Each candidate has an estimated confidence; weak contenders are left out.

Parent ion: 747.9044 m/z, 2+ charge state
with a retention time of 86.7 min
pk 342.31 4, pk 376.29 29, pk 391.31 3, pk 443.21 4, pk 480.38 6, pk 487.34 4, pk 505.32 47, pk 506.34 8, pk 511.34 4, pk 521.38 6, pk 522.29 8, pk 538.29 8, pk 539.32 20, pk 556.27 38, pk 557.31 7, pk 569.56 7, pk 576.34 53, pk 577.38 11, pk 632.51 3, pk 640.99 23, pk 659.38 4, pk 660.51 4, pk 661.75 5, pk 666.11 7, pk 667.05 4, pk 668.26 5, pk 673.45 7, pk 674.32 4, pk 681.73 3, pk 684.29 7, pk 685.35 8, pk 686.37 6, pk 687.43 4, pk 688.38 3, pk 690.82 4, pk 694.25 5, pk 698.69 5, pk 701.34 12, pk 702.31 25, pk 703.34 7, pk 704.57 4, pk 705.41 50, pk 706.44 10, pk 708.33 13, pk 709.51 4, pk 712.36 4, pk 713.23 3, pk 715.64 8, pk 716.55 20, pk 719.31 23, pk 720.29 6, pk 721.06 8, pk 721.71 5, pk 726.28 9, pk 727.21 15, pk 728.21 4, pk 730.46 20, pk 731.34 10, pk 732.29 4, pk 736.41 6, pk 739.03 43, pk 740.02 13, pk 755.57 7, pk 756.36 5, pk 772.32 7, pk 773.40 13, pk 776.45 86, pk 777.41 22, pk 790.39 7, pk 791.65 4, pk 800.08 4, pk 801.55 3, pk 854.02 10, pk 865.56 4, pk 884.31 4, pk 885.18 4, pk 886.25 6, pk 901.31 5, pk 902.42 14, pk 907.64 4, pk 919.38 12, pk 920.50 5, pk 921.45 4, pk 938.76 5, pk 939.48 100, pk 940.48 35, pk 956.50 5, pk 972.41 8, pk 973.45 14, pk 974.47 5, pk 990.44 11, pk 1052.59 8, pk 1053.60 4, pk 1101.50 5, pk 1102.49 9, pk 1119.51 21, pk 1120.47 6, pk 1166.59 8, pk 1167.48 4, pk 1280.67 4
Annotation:
- 376.29: y1
- 443.21: b4
- 487.34: y2-H2O
- 505.32: y2
- 506.34: y2 iso1
- 538.29: b5-H2O
- 539.32: b5-NH3
- 556.27: b5
- 557.31: b5 iso1
- 576.34: y3
- 577.38: y3 iso1
- 640.99: y9²⁺
- 701.34: b6-H2O
- 702.31: b6-NH3
- 703.34: b6-NH3 iso1
- 705.41: y4
- 706.44: y4 iso1
- 719.31: b6
- 720.29: b6 iso1
- 739.03: precursor-H2O²⁺
- 772.32: b7-H2O
- 773.40: b7-NH3
- 776.45: y5
- 777.41: y5 iso1
- 790.39: b7
- 902.42: b8-NH3
- 919.38: b8
- 920.50: b8 iso1
- 939.48: y6
- 940.48: y6 iso1
- 972.41: b9-H2O
- 973.45: b9-NH3
- 974.47: b9-NH3 iso1
- 990.44: b9
- 1052.59: y7
- 1053.60: y7 iso1
- 1101.50: b10-H2O
- 1102.49: b10-NH3
- 1119.51: b10
- 1120.47: b10 iso1
- 1166.59: y8
- 1167.48: y8 iso1
- 1280.67: y9
Possible sequences:
1. TLNNLYAEAEK(tmt), probability 0.99
PTMs: a TMT 6/10/11-plex tag on K11
Formula: C63[13C]4H108N15[15N]O22
Monoisotopic mass: 1493.7929 Da
Mass error: +0.9 ppm
Share of listed intensity explained: 70%
Cleavages seen: 9 of 10
Protein match: Golgin subfamily A member 7 (GOLGA7, Q7Z5G4)
Species: Homo sapiens
Measured neutral mass: 1493.794 Da
Order not shown by the fragments: T1-L2

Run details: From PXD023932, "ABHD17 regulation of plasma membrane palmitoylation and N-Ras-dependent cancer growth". Biological source: Homo sapiens. Experimental condition: strain: OCI-AML3; material: cells. Proteolysis was carried out with trypsin. Fragment ions were generated by CID. Low-resolution MS/MS; allow 0.5 m/z on fragment masses.